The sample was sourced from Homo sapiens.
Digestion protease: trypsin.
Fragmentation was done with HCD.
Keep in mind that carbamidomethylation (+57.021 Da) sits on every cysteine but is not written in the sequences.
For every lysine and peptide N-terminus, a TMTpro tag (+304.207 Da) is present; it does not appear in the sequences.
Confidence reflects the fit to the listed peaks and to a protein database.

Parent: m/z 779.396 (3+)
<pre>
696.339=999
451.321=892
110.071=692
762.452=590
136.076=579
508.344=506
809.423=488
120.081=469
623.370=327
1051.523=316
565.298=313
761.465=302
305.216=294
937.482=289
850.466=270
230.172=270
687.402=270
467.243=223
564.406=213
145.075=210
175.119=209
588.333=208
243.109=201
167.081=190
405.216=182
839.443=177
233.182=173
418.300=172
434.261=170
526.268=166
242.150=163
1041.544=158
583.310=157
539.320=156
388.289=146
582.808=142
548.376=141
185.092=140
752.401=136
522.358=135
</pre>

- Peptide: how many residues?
  15 residues long.

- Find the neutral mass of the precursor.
  By the relation M = (m/z − 1.00728) × 3, M is 2335.166 Da.

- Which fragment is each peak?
  * 451.321 = y(1) +K
* 508.344 = y(2) +G
* 623.370 = y(3) +D
* 839.443 = y(5) +SE
* 1041.544 = y(7) +TT
* 434.261 = b(1) +E
* 565.298 = b(2) +M
* 696.339 = b(3) +M
* 809.423 = b(4) +L
* 937.482 = b(5) +Q
* 1051.523 = b(6) +N
* 242.150 = int(LQ)
* 243.109 = int(QN)
* 305.216 = cleaved tag

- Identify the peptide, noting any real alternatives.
  EMMLQNLMTTSEDGK
Match confidence: 0.99
Could also be: none found